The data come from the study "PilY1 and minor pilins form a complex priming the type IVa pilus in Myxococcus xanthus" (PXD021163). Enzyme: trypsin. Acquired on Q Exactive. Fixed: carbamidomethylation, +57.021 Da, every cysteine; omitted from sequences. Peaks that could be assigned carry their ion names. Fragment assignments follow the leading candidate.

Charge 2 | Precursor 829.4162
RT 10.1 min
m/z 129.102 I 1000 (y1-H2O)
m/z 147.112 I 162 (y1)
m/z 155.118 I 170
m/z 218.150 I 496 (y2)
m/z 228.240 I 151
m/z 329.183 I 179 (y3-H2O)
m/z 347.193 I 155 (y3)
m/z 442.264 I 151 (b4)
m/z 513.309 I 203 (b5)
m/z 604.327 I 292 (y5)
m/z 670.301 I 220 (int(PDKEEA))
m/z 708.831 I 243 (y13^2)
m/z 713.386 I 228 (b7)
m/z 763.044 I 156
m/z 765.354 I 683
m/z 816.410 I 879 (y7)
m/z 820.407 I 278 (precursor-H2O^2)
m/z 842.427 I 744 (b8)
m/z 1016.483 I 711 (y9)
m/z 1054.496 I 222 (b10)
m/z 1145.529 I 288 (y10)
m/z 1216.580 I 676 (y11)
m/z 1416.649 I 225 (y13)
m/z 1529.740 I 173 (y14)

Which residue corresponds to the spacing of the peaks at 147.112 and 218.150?
Observed difference: 71.038. Matching residue: alanine (A). Residue mass: 71.037.

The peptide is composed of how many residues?
Residue count: 15.

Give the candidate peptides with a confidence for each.
KLAEAEAEPDKEEAK (confident, 99%)